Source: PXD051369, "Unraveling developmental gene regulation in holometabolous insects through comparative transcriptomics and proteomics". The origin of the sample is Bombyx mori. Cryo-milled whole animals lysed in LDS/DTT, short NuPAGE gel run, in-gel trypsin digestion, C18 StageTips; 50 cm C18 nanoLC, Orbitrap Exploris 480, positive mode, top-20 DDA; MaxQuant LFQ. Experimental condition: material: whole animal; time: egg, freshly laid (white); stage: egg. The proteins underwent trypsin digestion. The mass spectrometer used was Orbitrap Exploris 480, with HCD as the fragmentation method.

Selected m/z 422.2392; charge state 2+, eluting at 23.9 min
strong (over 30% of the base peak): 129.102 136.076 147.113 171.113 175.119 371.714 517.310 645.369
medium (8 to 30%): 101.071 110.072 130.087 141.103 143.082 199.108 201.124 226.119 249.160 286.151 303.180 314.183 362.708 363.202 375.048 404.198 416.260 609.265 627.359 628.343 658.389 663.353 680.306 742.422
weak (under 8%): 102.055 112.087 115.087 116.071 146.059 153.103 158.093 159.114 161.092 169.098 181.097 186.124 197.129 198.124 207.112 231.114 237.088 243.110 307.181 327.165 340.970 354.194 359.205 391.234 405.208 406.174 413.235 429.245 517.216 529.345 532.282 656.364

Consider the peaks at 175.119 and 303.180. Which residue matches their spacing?
For a gap of 128.061, the match is glutamine (Q), with residue mass 128.059.

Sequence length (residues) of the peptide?
Residue count: 7.

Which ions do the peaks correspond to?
[(645.369, "y5"), (517.310, "y4"), (371.714, "y6^2+"), (175.119, "y1"), (171.113, "a2"), (363.202, "y6-NH3^2+"), (628.343, "y5-NH3"), (101.071, "immonium Q"), (226.119, "PQ internal"), (742.422, "y6"), (416.260, "y3"), (314.183, "y5-H2O^2+"), (362.708, "y6-H2O^2+"), (199.108, "b2"), (303.180, "y2"), (627.359, "y5-H2O"), (286.151, "y2-NH3"), (198.124, "PQ-CO internal"), (327.165, "b3"), (158.093, "y1-NH3"), (181.097, "b2-H2O"), (413.235, "prec-H2O^2+"), (112.087, "immonium R-NH3")]

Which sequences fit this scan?
#1 TPQTIQR [98%]

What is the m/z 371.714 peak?
The ion observed at m/z 371.714 is y6^2+. It represents the last 6 residues (PQTIQR), charge 2+.

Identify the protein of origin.
Clathrin heavy chain (100233163, B7XFU6), residues 400 to 406; it is shared, with other genes numbering 3.